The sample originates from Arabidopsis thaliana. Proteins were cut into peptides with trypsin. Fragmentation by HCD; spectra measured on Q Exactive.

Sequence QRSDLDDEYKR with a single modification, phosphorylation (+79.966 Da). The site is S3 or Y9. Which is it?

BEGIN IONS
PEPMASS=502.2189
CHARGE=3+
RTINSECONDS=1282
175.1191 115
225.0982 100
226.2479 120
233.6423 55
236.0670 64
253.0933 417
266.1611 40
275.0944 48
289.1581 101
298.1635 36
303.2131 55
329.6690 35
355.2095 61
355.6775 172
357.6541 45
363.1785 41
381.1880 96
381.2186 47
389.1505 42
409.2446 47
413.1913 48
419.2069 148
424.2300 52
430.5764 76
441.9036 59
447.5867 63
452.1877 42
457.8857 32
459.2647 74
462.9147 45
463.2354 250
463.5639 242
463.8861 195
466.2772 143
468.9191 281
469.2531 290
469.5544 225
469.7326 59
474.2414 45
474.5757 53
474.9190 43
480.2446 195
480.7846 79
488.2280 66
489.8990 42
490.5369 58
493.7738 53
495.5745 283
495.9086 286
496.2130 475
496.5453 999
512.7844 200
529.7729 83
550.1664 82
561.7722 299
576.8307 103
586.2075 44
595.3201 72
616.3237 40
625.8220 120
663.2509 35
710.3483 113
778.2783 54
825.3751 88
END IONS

The modification sits at S3, so the peptide is QRS(ph)DLDDEYKR. S3 accounts for y(5)^2 at 355.6775, y(3) at 466.2772 and y(5) at 710.3483, which Y9 cannot do.

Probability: 0.99
Assigned peaks: 175.1191 y(1); 303.2131 y(2); 466.2772 y(3); 233.6423 y(3)^2; 595.3201 y(4); 298.1635 y(4)^2; 710.3483 y(5); 355.6775 y(5)^2; 825.3751 y(6); 413.1913 y(6)^2; 469.7326 y(7)^2; 289.1581 y(4)-18^2; 550.1664 b(4)-17; 275.0944 b(4)-18^2; 663.2509 b(5)-17; 778.2783 b(6)-17; 389.1505 b(6)-18^2; 496.2130 p-18^3; 496.5453 p-17^3